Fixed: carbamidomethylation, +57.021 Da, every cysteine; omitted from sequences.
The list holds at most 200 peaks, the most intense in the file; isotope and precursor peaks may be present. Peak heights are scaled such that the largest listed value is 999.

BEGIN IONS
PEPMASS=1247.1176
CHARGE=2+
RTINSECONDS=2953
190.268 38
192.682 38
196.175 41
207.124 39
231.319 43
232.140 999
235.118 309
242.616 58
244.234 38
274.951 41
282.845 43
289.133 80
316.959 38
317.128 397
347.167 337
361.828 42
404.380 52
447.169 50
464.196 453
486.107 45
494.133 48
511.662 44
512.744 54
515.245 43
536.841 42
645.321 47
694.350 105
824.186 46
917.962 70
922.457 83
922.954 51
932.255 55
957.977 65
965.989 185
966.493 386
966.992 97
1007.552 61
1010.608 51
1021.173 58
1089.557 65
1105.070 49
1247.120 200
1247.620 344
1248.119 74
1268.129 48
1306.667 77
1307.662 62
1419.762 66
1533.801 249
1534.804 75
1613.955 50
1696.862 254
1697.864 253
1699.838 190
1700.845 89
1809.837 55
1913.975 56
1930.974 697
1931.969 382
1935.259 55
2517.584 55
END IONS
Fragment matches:
- 207.124: PH-CO internal
- 232.140: y2
- 235.118: PH internal
- 289.133: a3
- 317.128: b3
- 347.167: y3
- 447.169: b4-NH3
- 464.196: b4
- 645.321: y12-NH3++
- 694.350: y6
- 965.989: y17++
- 966.493: y17++ 13C
- 966.992: y17++ 13C2
- 1007.552: y9
- 1247.120: p++
- 1247.620: p++ 13C
- 1248.119: p++ 13C2
- 1306.667: y12
- 1307.662: y12 13C
- 1419.762: y13
- 1533.801: y14
- 1534.804: y14 13C
- 1696.862: y15
- 1697.864: y15 13C
- 1930.974: y17
- 1931.969: y17 13C
Peptide candidates:
* NAMFVPHYNLNANSIIYALN[+0.9840]GR (prob. 0.99)
Mods: deamidation on N20
Formula: C112H169N31O32S
Calculated mass: 2492.2271 Da
Precursor error: -2.6 ppm
Neutral mass: 2492.221 Da

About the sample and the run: In terms of species, the sample is from Glycine max. Recorded for this sample: material: seed (soy ingredient); extract: Tris-HCl urea DTT PVPP buffer, tryptic digest. Digested with trypsin. Fragmentation: HCD; instrument: Q Exactive.